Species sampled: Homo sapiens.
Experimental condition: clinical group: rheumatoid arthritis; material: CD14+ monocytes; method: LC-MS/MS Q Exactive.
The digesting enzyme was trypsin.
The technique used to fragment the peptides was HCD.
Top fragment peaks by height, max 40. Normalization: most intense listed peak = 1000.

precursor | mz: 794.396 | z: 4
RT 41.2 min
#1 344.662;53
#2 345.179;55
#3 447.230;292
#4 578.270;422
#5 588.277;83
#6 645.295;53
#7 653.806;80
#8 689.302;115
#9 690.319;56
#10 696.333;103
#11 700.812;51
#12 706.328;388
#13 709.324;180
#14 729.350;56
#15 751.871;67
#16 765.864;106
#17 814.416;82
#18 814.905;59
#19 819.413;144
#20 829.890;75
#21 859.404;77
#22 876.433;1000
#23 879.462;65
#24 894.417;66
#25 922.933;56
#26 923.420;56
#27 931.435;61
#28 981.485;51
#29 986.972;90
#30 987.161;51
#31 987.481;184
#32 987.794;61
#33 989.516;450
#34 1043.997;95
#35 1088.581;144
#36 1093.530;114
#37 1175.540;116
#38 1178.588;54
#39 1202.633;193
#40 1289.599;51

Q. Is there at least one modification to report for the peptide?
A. No.

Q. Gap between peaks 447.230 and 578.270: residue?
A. Spacing 131.040 -> methionine (M), residue mass 131.040.

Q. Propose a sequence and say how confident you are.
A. SKENPRNFSDNQLQEGKNVIGLQMGTNR
Chance of being right: 99%

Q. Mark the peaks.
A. 447.230 [y4], 578.270 [y5], 706.328 [y6], 819.413 [y7], 876.433 [y8], 989.516 [y9], 1088.581 [y10], 1202.633 [y11], 879.462 [y16(2+)], 987.161 [y26(3+)], 345.179 [b3], 1175.540 [b10], 588.277 [b10(2+)], 1289.599 [b11], 645.295 [b11(2+)], 709.324 [b12(2+)], 765.864 [b13(2+)], 829.890 [b14(2+)], 894.417 [b15(2+)], 922.933 [b16(2+)], 986.972 [b17(2+)], 1043.997 [b18(2+)], 696.333 [b18(3+)], 1093.530 [b19(2+)], 729.350 [b19(3+)], 1178.588 [b21(2+)], 689.302 [y6-NH3], 344.662 [y6-H2O(2+)], 859.404 [y8-NH3], 814.416 [y15-NH3(2+)], 700.812 [b12-NH3(2+)], 987.481 [b17(2+) iso1]

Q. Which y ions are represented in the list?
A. y4, y5, y6, y7, y8, y9, y10, y11, y16 and y26.